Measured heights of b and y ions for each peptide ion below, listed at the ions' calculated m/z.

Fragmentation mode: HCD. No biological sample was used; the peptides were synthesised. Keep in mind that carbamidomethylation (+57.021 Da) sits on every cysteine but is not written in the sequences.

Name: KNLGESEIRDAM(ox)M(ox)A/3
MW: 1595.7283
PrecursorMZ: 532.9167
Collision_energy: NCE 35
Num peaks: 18
237.0903 32 y2
243.1452 10 b2
271.6503 2 b5^2
315.1663 2 b6^2
356.2292 7 b3
379.6876 3 b7^2
384.1258 2 y3
413.2507 6 b4
514.2802 5 b9^2
542.2933 10 b5
571.7936 35 b10^2
607.3122 100 b11^2
629.3253 3 b6
680.8299 53 b12^2
726.2909 2 y6
754.3476 4 b13^2
758.3679 5 b7
839.3750 1 y7

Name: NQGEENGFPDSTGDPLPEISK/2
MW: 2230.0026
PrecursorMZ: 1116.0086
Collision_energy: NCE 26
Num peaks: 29
147.1128 2 y1
234.1448 7 y2
243.1088 8 b2
300.1302 2 b3
347.2289 7 y3
429.1729 5 b4
476.2715 2 y4
558.2155 6 b5
573.3243 45 y5
672.2584 3 b6
686.4083 2 y6
729.2798 4 b7
783.4611 38 y7
876.3483 13 b8
898.4880 2 y8
955.5095 8 y9
994.9578 2 y19^2
1056.5571 5 y10
1058.9871 2 y20^2
1143.5892 9 y11
1258.6161 4 y12
1355.6689 100 y13
1448.5560 7 b14
1502.7373 8 y14
1559.7588 11 y15
1658.6929 6 b16
1673.8018 8 y16
1802.8444 4 y17
1988.9083 4 y19

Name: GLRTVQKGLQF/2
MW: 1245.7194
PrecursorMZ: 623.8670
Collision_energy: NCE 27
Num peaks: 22
166.0863 23 y1
171.1128 14 b2
294.1448 54 y2
327.2139 17 b3
392.2454 6 b7^2
407.2289 5 y3
410.2398 14 y7^2
420.7561 20 b8^2
428.2616 9 b4
464.2504 7 y4
477.2982 27 b9^2
527.3300 44 b5
538.8142 3 y9^2
541.3275 97 b10^2
592.3453 29 y5
655.3886 100 b6
720.4039 8 y6
783.4835 86 b7
819.4723 3 y7
840.5050 29 b8
920.5200 6 y8
953.5891 92 b9